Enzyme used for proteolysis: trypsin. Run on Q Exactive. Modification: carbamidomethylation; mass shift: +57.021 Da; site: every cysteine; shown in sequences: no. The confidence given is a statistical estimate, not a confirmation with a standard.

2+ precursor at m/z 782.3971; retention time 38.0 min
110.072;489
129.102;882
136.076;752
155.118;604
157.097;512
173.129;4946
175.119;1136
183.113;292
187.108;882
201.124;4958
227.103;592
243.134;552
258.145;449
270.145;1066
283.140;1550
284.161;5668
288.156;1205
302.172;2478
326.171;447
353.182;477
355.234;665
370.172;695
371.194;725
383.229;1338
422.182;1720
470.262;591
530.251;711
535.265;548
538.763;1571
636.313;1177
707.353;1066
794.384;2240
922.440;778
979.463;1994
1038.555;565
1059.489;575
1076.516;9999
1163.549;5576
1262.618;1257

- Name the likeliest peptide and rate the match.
  SLTVSPGQSATISCR, probability 99%

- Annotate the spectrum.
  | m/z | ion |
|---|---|
| 173.129 | a2 |
| 175.119 | y1 |
| 183.113 | b2-H2O |
| 187.108 | internal VS |
| 201.124 | b2 |
| 270.145 | internal TVS-H2O |
| 283.140 | internal PGQ |
| 284.161 | b3-H2O |
| 288.156 | internal TVS |
| 302.172 | b3 |
| 370.172 | internal SPGQ |
| 383.229 | b4-H2O |
| 422.182 | y3 |
| 470.262 | b5-H2O |
| 530.251 | y10-NH3^2 |
| 535.265 | y4 |
| 538.763 | y10^2 |
| 636.313 | y5 |
| 707.353 | y6 |
| 794.384 | y7 |
| 922.440 | y8 |
| 979.463 | y9 |
| 1059.489 | y10-NH3 |
| 1076.516 | y10 |
| 1163.549 | y11 |
| 1262.618 | y12 |